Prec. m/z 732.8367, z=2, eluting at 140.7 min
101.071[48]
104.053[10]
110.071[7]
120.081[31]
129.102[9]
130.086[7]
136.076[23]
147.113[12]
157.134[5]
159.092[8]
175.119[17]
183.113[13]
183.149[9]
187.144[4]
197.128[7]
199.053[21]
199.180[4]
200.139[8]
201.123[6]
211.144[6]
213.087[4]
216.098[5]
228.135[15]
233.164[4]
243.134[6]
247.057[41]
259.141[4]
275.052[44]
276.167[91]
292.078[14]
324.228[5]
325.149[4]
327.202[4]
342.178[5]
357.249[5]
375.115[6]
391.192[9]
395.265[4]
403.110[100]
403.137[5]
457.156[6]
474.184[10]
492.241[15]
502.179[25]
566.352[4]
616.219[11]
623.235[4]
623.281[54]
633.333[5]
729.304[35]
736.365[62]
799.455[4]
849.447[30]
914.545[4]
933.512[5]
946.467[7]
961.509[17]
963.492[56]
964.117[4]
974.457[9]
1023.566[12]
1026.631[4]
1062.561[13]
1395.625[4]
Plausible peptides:
* C[Pyro-carbamidomethyl]MQVNLIMTDTR - more likely than not, 75%
Measured neutral mass: 1463.659 Da
Annotated peaks:
101.071[48] immonium Q
104.053[10] immonium M
110.071[7] none
120.081[31] none
129.102[9] none
130.086[7] none
136.076[23] none
147.113[12] none
157.134[5] none
159.092[8] none
175.119[17] y1
183.113[13] none
183.149[9] none
187.144[4] none
197.128[7] none
199.053[21] none
199.180[4] none
200.139[8] internal QV-CO
201.123[6] none
211.144[6] none
213.087[4] none
216.098[5] none
228.135[15] internal QV
233.164[4] none
243.134[6] none
247.057[41] a2
259.141[4] y2-NH3
275.052[44] b2
276.167[91] y2
292.078[14] none
324.228[5] none
325.149[4] none
327.202[4] internal VNL
342.178[5] internal QVN
357.249[5] none
375.115[6] a3
391.192[9] y3
395.265[4] none
403.110[100] b3
403.137[5] none
457.156[6] none
474.184[10] a4
492.241[15] y4
502.179[25] b4
566.352[4] none
616.219[11] b5
623.235[4] none
623.281[54] y5
633.333[5] none
729.304[35] b6
736.365[62] y6
799.455[4] none
849.447[30] y7
914.545[4] none
933.512[5] none
946.467[7] y8-NH3
961.509[17] none
963.492[56] y8
964.117[4] none
974.457[9] none
1023.566[12] none
1026.631[4] none
1062.561[13] y9
1395.625[4] none

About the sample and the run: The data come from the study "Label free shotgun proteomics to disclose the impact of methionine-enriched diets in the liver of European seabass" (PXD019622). The sample analysed here came from Dicentrarchus labrax. Recorded for this sample: material: liver; time: 85 days of feeding. Protease: trypsin. The experiment used Q Exactive as its mass spectrometer.